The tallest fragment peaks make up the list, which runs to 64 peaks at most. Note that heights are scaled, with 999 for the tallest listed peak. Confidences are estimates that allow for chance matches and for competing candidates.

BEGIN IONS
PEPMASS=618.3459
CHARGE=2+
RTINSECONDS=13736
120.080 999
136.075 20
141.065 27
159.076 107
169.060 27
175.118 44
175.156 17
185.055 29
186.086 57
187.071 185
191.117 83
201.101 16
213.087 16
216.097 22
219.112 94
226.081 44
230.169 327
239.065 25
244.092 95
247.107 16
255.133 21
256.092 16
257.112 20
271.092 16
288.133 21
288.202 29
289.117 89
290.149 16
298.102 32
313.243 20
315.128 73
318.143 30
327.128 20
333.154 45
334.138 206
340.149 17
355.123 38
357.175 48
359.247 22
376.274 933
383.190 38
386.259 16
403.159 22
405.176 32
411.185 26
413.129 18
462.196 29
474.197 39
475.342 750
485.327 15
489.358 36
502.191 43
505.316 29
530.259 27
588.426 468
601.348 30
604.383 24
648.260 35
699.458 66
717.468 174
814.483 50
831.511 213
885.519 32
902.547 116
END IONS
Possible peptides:
1. DAFANELVK(+229.16) (0.99)
PTMs: a TMT 6/10/11-plex tag on K9 | Elemental formula: C53[13C]4H91N12[15N]O17 | Intensity explained: 86% | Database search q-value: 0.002 | Source protein: Dynein regulatory complex subunit 6 (DRC6, A8JHD7) | Location: 75-83 | Species: Chlamydomonas reinhardtii | Stretches of unproven order: D1-A2
Matched peaks:
| m/z | ion |
|---|---|
| 120.080 | imm F |
| 159.076 | a_2 |
| 169.060 | b_2-H2O |
| 186.086 | AN internal |
| 187.071 | b_2 |
| 191.117 | AF-CO internal |
| 216.097 | NE-CO internal |
| 219.112 | AF internal |
| 226.081 | NE-H2O internal |
| 230.169 | whole tag |
| 244.092 | NE internal |
| 290.149 | AFA internal |
| 315.128 | ANE internal |
| 333.154 | FAN internal |
| 334.138 | b_3 |
| 357.175 | NEL internal |
| 359.247 | y_1-NH3 |
| 376.274 | y_1 |
| 405.176 | b_4 |
| 462.196 | FANE internal |
| 475.342 | y_2 |
| 502.191 | b_5-NH3 |
| 588.426 | y_3 |
| 648.260 | b_6 |
| 699.458 | y_4-H2O |
| 717.468 | y_4 |
| 814.483 | y_5-NH3 |
| 831.511 | y_5 |
| 885.519 | y_6-NH3 |
| 902.547 | y_6 |

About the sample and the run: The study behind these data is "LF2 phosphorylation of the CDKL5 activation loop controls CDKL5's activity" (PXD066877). The sample comes from Chlamydomonas reinhardtii. Flagella proteins separated by SDS-PAGE, in-gel trypsin digestion, TMT 6-plex labelling, high-pH reversed-phase fractionation (8 fractions) or Fe-NTA phosphopeptide enrichment; nanoLC C18 on Q Exactive Plus or Orbitrap Fusion. The protein sample was treated with trypsin for digestion. Fragmentation by HCD.